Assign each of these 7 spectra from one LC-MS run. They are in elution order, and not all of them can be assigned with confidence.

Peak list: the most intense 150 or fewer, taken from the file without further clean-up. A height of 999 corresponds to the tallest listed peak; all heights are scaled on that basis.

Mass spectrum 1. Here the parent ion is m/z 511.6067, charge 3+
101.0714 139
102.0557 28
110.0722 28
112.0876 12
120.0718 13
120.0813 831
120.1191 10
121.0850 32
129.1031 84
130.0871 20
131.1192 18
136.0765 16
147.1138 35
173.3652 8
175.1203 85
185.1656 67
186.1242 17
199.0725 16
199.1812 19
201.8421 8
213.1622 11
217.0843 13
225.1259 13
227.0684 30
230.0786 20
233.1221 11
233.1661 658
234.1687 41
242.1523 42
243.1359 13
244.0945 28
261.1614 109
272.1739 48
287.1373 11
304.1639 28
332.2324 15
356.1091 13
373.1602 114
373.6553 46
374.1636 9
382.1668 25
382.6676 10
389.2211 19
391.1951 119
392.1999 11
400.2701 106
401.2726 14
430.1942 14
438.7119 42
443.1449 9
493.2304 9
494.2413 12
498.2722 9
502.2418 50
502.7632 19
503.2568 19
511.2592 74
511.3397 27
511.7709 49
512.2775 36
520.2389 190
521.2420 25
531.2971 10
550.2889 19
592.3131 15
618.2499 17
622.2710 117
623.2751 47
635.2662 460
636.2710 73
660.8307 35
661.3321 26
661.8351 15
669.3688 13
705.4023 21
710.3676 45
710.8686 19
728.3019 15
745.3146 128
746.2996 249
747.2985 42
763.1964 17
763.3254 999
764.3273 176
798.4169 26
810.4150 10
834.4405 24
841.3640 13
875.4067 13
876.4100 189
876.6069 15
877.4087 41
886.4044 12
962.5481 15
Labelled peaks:
- 147.11: y1 +K
- 332.23: y3 +GK
- 592.31: y5 +ME
- 705.40: y6 +L
- 834.44: y7 +E
- 962.55: y8 +K
- 660.83: y11++ +DNE
- 710.37: y12++ +V
- 213.16: b2 +IV
- 129.10: y1-H2O
- 130.09: y1-NH3
- 810.42: b7-H2O
- 185.17: a2
- 102.06: imm. E
- 661.33: y11++ isotope
- 661.84: y11++ 2nd isotope
- 710.87: y12++ isotope
Putative peptide: IVDNEKELMEGKK, probability 0.90
Formula: C65H113N17O23S | From protein: ATPase synthesis protein 25, mitochondrial (ATP25, Q03153)

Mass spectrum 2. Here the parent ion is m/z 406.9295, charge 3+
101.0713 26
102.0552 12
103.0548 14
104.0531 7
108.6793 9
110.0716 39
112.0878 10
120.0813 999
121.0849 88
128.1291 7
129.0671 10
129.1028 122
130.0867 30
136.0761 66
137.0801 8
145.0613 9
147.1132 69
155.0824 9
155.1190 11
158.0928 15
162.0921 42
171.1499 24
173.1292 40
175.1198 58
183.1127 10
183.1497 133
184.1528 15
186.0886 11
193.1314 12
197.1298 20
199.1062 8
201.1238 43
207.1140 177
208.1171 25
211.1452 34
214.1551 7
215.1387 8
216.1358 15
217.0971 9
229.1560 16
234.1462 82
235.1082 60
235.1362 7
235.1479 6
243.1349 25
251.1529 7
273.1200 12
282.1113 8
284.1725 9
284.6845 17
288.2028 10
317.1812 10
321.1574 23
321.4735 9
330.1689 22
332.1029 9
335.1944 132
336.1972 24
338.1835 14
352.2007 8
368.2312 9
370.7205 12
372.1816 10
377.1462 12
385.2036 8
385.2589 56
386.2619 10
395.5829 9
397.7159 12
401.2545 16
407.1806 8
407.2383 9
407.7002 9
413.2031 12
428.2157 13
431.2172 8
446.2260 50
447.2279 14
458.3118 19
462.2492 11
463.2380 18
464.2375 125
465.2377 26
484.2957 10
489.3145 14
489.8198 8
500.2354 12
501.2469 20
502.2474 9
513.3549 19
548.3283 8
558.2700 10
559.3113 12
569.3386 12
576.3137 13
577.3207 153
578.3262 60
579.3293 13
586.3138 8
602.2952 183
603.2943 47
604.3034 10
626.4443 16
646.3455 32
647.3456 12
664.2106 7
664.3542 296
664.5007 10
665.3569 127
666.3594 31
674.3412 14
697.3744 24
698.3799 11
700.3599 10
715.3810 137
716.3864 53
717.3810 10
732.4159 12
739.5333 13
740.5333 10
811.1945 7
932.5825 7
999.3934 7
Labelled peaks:
- 175.12: y1 +R
- 288.20: y2 +L
- 385.26: y3 +P
- 193.13: y3++
- 513.35: y4 +K
- 626.44: y5 +L
- 739.53: y6 +L
- 489.31: y8++ +TH
- 158.09: y1-NH3
- 368.23: y3-NH3
- 462.25: b4-H2O
- 463.24: b4-NH3
- 576.31: b5-NH3
- 101.07: a1
- 214.16: a2
- 401.25: precursor-NH3+++
- 110.07: imm. H
- 112.09: imm. R-NH3
- 386.26: y3 isotope
- 489.82: y8++ isotope
- 740.53: y6 isotope
Putative peptide: QITHLLKPLR, probability 0.90
Formula: C56H99N17O13 | From protein: GTP:AMP phosphotransferase, mitochondrial (ADK2, P26364)
Probably co-isolated: FSIETSK, 2+, precursor 406.22. Ions: y1 147.11, y2 234.15, b2 235.11, y3 335.19, y4 464.24, y5 577.32, y6 664.35

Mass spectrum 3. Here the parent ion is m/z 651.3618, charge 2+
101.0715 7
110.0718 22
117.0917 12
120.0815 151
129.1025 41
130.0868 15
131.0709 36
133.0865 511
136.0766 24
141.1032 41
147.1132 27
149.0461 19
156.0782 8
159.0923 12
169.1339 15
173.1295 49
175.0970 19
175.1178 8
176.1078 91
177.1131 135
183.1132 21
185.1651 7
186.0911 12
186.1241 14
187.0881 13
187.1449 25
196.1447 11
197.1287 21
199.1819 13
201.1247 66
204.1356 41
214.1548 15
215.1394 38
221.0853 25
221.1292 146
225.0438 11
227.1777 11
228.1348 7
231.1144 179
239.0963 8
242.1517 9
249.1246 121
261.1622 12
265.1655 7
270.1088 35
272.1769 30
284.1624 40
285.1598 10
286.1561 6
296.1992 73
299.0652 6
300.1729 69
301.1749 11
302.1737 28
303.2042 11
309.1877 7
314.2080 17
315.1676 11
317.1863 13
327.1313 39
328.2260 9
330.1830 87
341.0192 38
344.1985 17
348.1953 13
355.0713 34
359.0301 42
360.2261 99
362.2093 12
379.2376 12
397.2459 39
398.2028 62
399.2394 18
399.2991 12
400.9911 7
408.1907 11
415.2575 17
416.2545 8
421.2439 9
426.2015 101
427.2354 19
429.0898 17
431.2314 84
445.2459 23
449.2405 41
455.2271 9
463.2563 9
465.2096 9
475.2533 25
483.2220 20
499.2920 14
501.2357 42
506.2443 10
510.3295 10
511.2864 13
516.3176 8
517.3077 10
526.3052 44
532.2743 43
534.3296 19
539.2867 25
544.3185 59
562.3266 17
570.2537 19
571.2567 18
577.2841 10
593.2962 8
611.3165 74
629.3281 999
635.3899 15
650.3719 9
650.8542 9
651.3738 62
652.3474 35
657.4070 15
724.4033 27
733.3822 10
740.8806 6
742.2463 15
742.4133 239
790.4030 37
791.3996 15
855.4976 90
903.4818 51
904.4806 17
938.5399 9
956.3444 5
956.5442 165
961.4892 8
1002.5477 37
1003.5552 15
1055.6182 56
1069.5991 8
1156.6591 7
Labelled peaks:
- 147.11: y1 +K
- 506.24: y4 +EET
- 577.28: y5 +A
- 733.38: y7 +GV
- 790.40: y8 +G
- 903.48: y9 +I
- 1002.55: y10 +V
- 300.17: b2 +LW
- 399.24: b3 +V
- 129.10: y1-H2O
- 130.09: y1-NH3
- 272.18: a2
- 159.09: imm. W
- 301.17: b2 isotope
- 791.40: y8 isotope
- 904.48: y9 isotope
- 1003.56: y10 isotope
Putative peptide: LWVIGGVAEETK, probability 0.90
Formula: C60H96N14O18 | From protein: tRNA-splicing endonuclease subunit SEN34 (SEN34, P39707)

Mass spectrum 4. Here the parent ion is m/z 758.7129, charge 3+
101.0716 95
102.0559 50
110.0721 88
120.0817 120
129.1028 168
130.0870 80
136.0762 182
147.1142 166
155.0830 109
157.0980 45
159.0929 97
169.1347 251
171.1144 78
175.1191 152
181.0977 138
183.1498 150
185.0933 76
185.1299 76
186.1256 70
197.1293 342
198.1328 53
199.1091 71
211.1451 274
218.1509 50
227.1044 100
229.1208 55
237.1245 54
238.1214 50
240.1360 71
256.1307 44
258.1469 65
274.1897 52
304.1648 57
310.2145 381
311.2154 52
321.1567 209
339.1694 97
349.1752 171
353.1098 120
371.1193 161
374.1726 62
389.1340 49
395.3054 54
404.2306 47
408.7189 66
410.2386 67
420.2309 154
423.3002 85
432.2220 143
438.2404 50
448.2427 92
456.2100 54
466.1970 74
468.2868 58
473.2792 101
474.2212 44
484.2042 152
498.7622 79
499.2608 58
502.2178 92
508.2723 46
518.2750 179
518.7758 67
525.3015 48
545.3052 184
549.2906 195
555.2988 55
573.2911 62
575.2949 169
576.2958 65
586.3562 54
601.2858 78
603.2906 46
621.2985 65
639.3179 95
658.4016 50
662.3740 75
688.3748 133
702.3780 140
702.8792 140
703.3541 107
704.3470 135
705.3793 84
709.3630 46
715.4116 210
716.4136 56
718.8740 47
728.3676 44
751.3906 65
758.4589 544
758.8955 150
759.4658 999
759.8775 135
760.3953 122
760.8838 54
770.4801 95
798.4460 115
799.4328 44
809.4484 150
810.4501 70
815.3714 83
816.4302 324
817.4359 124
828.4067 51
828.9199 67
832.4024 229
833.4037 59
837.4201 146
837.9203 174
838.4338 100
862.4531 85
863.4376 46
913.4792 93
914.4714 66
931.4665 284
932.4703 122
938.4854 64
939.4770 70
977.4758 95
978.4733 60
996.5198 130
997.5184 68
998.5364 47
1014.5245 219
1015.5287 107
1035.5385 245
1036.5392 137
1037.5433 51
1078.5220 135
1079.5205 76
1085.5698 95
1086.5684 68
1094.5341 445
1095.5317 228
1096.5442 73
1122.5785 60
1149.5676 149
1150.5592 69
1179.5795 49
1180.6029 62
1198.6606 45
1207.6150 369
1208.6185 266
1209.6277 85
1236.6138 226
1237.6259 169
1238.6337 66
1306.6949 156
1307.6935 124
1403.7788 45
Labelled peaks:
- 147.11: y1 +K
- 349.18: y3 +SD
- 448.24: y4 +V
- 549.29: y5 +T
- 662.37: y6 +I
- 809.45: y7 +F
- 938.49: y8 +E
- 1035.54: y9 +P
- 518.28: y9++
- 1122.58: y10 +S
- 1179.58: y11 +G
- 1236.61: y12 +G
- 760.40: y15++ +PSV
- 837.42: y17++ +PG
- 389.13: b4
- 502.22: b5 +I
- 601.29: b6 +V
- 129.10: y1-H2O
- 130.09: y1-NH3
- 703.35: y14-NH3++
- 751.39: y15-H2O++
- 828.41: y17-H2O++
- 828.92: y17-NH3++
- 371.12: b4-H2O
- 484.20: b5-H2O
- 102.06: a1
- 474.22: a5
- 573.29: a6
- 240.14: internal GSI-H2O
- 258.15: internal GSI
- 339.17: internal PGPS
- 374.17: internal PEF
- 438.24: internal PGPSV
- 120.08: imm. F
- 518.78: y9++ isotope
- 810.45: y7 isotope
- 837.92: y17++ isotope
- 1036.54: y9 isotope
- 1037.54: y9 2nd isotope
- 1237.63: y12 isotope
- 1238.63: y12 2nd isotope
Putative peptide: EDGSIVPGPSVGGSPEFITVSDK, probability 0.99
Formula: C99H156N24O37 | From protein: Acetyl-CoA hydrolase (ACH1, P32316)
Probably co-isolated: IPVLYVQEGNWAK, 2+, precursor 758.92. Ions: b2 211.15, y2 218.15, b3 310.21, y3 404.23, b4 423.30, y5 575.29, y7 832.40, y8 931.47, y9 1094.53, y10 1207.62, y11 1306.69

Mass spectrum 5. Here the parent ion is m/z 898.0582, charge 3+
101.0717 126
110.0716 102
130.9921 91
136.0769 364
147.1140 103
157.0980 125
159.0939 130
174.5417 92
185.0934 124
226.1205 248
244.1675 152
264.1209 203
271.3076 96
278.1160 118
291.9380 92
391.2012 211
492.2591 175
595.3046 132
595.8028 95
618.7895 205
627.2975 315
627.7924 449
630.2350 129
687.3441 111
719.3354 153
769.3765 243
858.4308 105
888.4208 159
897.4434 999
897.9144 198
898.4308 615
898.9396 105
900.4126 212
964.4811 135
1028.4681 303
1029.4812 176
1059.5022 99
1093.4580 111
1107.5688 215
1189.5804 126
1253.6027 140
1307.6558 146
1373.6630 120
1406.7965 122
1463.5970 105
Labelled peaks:
- 492.26: y4
- 769.38: y6 +YN
- 900.41: y7 +M
- 1028.47: y8 +Q
- 1253.60: y10 +PQ
- 627.30: y10++
- 719.34: y12++ +PS
- 185.09: b2 +SP
- 630.24: b6
- 1189.58: y10-CH4SO
- 618.79: y10-NH3++
- 1373.66: y12-CH4SO
- 157.10: a2
- 101.07: imm. Q
- 136.08: imm. Y
- 159.09: imm. W
Putative peptide: SPDSNEFWEYPSPQQMYNAM[+15.9949]VR, probability 0.90
Formula: C118H166N30O39S2 | From protein: Holocytochrome-c synthase (CYC3, P06182)

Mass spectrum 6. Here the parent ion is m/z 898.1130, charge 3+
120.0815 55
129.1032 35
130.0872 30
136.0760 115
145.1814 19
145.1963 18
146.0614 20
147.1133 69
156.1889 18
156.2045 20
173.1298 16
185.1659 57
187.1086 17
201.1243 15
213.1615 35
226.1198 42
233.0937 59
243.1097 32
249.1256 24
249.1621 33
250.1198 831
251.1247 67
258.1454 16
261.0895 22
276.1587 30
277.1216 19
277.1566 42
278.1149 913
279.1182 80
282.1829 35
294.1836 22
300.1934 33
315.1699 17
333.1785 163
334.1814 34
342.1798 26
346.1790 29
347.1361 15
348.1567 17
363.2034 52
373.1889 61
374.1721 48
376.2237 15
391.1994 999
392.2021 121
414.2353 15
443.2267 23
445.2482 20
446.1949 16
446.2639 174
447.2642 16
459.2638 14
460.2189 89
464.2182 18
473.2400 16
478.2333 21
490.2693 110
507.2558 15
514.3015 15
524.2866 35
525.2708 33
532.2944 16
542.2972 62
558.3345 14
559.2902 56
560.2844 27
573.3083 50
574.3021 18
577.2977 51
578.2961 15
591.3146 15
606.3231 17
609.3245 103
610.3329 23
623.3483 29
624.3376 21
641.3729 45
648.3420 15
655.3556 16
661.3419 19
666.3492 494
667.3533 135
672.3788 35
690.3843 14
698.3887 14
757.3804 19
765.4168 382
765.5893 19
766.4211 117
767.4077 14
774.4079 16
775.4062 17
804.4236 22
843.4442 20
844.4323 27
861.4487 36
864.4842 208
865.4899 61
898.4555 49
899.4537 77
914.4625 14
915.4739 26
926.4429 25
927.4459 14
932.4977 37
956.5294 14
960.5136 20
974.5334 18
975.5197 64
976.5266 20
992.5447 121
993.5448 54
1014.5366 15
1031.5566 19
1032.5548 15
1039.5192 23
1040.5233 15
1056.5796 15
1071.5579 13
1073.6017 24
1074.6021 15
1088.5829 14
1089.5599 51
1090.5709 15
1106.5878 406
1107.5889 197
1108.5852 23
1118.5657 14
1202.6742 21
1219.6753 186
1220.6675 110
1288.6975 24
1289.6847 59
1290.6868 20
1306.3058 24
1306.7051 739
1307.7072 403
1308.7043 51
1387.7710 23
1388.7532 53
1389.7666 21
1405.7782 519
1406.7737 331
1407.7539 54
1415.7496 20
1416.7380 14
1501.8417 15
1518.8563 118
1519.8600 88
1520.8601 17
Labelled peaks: none made
Putative peptide: unknown
Several fragments fit a peptide of similar m/z: NYIVSLNQVVGYLGEK, 2+, precursor 898.49. Ions: y1 147.11, b2 278.11, y3 333.18, b3 391.20, y4 446.26, b4 490.27, b5 577.30, y5 609.32, y6 666.35, b6 690.38, y7 765.42, b7 804.42, y8 864.48, y9 992.54, b9 1031.56, y10 1106.59, y11 1219.68, y12 1306.71, y14 1518.86

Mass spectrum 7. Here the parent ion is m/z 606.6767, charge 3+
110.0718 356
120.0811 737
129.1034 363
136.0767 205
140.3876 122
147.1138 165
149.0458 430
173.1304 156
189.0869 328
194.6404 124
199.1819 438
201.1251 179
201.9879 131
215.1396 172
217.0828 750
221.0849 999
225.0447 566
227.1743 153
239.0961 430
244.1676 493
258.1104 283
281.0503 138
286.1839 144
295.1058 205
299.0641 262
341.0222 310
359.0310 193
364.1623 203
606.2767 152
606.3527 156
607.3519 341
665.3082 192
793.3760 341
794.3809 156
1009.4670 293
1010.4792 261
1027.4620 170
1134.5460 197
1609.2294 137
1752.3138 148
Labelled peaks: none made
Putative peptide: not identified

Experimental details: The biological source of the sample is Saccharomyces cerevisiae. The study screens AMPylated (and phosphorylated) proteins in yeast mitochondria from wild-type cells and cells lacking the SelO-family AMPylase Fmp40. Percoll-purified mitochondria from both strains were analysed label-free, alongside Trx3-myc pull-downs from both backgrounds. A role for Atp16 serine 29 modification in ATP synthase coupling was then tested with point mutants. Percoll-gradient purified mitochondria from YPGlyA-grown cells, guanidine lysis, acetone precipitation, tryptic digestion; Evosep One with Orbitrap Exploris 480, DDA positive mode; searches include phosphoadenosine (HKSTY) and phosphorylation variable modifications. Sample details: material: mitochondria; genotype: fmp40 deletion; method: Orbitrap Exploris 480, DDA positive mode. Proteins were subjected to digestion with trypsin. The fragments were produced by HCD.